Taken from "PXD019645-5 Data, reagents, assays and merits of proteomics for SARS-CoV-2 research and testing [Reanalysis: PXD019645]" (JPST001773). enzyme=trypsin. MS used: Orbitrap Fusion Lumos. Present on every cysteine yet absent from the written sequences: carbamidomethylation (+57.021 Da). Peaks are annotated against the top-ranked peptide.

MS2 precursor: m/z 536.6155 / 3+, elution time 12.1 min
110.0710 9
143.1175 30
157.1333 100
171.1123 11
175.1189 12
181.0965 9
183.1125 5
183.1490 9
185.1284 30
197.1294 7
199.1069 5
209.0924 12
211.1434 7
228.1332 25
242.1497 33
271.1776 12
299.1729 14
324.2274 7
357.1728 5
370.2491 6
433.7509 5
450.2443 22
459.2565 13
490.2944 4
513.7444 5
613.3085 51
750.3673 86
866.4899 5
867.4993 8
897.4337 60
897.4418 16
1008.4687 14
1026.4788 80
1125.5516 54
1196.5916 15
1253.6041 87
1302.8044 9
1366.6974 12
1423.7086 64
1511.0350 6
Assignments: y(1) +R (175.1189); y(3) +FQ (450.2443); y(4) +Y (613.3085); y(5) +H (750.3673); y(6) +F (897.4337); y(7) +E (1026.4788); y(7)++ (513.7444); y(8) +V (1125.5516); y(9) +A (1196.5916); y(10) +G (1253.6041); y(11) +L (1366.6974); y(12) +G (1423.7086); b(2) +AL (185.1284); b(3) +G (242.1497); y(7)-H2O (1008.4687); a(2) (157.1333); internal LG-CO (143.1175); internal LG (171.1123); internal GLG (228.1332); internal GLGA (299.1729); H immonium (110.0710)
Leading candidate: ALGLGAVEFHYFQR
How sure: 99%
Alternative assignments: none close
Modified residues: none
Theoretical neutral mass: 1606.8256 Da
Precursor mass error: -0.6 ppm
Share of listed intensity explained: 85%
Bonds covered: 11 of 13
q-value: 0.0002